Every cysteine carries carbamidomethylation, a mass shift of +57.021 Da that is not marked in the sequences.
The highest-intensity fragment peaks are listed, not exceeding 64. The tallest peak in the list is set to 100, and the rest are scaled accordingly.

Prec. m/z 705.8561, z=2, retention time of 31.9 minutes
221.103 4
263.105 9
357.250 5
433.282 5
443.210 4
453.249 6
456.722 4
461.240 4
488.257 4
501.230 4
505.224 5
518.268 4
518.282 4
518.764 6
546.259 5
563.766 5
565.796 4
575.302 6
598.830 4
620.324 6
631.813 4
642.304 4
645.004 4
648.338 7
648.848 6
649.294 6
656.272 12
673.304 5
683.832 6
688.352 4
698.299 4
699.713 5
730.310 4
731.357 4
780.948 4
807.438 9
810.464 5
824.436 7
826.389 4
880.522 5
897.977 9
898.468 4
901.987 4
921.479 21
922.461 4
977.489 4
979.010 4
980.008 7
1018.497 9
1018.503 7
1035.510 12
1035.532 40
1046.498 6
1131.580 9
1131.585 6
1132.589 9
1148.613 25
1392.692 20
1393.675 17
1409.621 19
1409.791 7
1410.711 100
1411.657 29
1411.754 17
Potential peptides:
#1 DFINNTSWTGKK (almost certain)
Mods: none; Formula: C63H95N17O20; Monoisotopic mass: 1409.6939 Da; Precursor mass error: +2.6 ppm; Backbone bonds with an ion: 6 of 11
Annotated peaks: b2 at 263.105, y4 at 433.282, y8 2+ at 461.240, y9 2+ at 518.268, y10-H2O 2+ at 565.796, y11 2+ at 648.338, y7 at 807.438, y8 at 921.479, y9-NH3 at 1018.497, y9 at 1035.532, y10-NH3 at 1131.580, y10-NH3 13C at 1132.589, y10 at 1148.613, parent at 1410.711

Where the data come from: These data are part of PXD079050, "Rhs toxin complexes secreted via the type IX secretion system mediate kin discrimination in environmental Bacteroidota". Organism: Chryseobacterium nematophagum. Conditions of this sample: material: culture supernatant (secreted proteins); genotype: wild type; time: overnight culture; extract: TCA precipitation. The enzyme used for digestion was trypsin. Which instrument? timsTOF HT.